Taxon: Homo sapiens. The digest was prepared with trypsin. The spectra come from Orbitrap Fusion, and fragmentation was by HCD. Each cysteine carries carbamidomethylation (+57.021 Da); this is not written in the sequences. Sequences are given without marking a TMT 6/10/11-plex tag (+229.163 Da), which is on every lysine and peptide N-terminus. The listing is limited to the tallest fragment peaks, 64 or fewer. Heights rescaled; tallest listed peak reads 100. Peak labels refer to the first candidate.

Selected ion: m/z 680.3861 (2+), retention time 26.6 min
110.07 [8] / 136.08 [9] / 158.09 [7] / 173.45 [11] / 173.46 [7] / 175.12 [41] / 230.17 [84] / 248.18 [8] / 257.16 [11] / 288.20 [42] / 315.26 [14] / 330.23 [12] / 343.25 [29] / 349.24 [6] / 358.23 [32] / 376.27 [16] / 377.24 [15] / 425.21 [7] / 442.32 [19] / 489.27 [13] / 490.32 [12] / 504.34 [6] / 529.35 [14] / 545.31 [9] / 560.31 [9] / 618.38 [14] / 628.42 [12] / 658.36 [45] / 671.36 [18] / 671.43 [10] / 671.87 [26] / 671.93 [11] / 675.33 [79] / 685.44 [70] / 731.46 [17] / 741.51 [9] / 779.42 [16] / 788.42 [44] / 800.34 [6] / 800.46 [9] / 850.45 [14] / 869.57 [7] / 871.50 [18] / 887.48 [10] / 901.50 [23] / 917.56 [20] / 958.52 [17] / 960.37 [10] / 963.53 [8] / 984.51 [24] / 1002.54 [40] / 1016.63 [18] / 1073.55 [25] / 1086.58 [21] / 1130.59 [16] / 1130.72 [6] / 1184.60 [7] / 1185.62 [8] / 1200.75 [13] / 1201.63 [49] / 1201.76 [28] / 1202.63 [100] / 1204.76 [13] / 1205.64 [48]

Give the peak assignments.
{"175.12": "y1", "685.44": "y6", "800.46": "y7", "871.50": "y8", "1002.54": "y9", "358.23": "b1", "489.27": "b2", "560.31": "b3", "675.33": "b4", "788.42": "b5", "901.50": "b6", "958.52": "b7", "1086.58": "b8", "158.09": "y1-NH3", "257.16": "y2-NH3", "330.23": "a1", "671.87": "precursor-NH3++", "230.17": "cleaved tag"}

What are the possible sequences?
1. QMADILGQVR | 99%
Likely interfering peptide: LVSVLQNK (2+, m/z 679.94): y1 376.27, b2 442.32, y2 490.32, b3 529.35, y3 618.38, b4 628.42, y4 731.46, b5 741.51, b6 869.57, y6 917.56, y7 1016.63